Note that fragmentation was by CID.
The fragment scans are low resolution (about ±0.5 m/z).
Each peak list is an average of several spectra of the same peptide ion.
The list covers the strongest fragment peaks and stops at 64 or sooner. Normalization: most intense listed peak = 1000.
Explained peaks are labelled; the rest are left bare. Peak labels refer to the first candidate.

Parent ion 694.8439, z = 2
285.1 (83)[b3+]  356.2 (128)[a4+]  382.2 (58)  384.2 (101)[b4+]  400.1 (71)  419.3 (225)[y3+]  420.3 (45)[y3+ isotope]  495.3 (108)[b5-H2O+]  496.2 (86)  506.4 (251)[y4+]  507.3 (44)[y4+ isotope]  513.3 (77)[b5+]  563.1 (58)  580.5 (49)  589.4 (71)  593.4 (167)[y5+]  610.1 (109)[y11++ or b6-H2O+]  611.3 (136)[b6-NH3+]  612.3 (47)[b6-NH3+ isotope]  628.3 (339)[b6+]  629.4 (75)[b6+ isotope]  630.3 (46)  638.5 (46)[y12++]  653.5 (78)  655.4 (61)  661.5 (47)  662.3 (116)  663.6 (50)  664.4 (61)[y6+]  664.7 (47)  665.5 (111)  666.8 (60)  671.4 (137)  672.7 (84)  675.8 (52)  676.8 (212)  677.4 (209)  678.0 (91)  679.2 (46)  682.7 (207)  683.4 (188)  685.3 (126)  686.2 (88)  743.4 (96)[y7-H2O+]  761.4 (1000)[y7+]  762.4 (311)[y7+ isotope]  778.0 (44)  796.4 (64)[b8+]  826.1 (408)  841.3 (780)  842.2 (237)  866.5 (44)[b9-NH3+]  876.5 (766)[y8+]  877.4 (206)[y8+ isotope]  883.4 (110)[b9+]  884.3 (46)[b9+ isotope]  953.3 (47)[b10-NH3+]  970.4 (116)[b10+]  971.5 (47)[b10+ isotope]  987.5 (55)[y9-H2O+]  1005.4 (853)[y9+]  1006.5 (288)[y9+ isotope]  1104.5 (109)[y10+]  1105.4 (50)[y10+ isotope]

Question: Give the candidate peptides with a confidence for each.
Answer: IGNVEDPASSPFR (confidence 0.99)

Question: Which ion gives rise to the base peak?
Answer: m/z 761.4 is assigned as y7+, that is, the last 7 residues (PASSPFR), charge 1+.